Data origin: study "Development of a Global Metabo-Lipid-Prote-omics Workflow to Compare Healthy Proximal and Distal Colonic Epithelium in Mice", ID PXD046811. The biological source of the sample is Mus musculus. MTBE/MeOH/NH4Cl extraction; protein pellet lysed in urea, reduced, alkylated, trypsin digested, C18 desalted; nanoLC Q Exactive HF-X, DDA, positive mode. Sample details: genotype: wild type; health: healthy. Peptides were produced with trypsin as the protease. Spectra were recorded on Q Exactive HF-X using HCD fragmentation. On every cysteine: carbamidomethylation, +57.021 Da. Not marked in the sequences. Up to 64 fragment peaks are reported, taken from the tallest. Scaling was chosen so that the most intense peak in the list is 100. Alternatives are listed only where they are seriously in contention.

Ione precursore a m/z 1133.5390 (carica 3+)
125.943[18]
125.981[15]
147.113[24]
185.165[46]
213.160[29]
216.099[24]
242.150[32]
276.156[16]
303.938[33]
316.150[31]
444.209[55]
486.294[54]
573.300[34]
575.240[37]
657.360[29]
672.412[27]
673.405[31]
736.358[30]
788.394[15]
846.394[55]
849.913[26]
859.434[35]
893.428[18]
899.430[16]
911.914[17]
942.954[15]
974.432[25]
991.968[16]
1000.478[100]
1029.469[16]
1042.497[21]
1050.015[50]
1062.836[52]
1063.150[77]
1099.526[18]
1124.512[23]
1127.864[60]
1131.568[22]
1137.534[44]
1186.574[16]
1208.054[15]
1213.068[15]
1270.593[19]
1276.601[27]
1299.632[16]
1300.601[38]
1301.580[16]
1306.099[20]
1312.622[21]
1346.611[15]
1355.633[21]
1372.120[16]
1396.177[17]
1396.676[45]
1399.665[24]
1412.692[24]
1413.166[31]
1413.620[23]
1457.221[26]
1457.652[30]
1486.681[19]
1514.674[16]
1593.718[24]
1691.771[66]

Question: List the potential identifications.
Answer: VITNFNSAHDTDRNLSVDVYYDAMGNPLEK
Match probability: 0.99

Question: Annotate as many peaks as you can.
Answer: 147.113 y1; 185.165 a2; 213.160 b2; 216.099 int TN; 276.156 y2; 486.294 y4; 657.360 y6; 736.358 b13^2; 788.394 y7; 849.913 b15^2; 859.434 y8; 893.428 b16^2; 942.954 b17^2; 991.968 b18-NH3^2; 1000.478 b18^2; 1042.497 y18^2; 1050.015 b19^2; 1099.526 b10; 1127.864 precursor-NH3^3; 1137.534 y10; 1208.054 y21^2; 1213.068 b21^2; 1270.593 b22^2; 1276.601 y22^2; 1300.601 y11; 1306.099 b23^2; 1346.611 y24-H2O^2; 1355.633 y24^2; 1399.665 y12; 1514.674 y13; 1593.718 y28^2
Further peaks fit a co-eluting peptide: SDIQMPFTCSVTYYGPSGQK, charge 2, m/z 1133.52; its peaks: 316.150 b3; 444.209 b4; 573.300 y6; 899.430 y8; 1186.574 y11; 1691.771 y15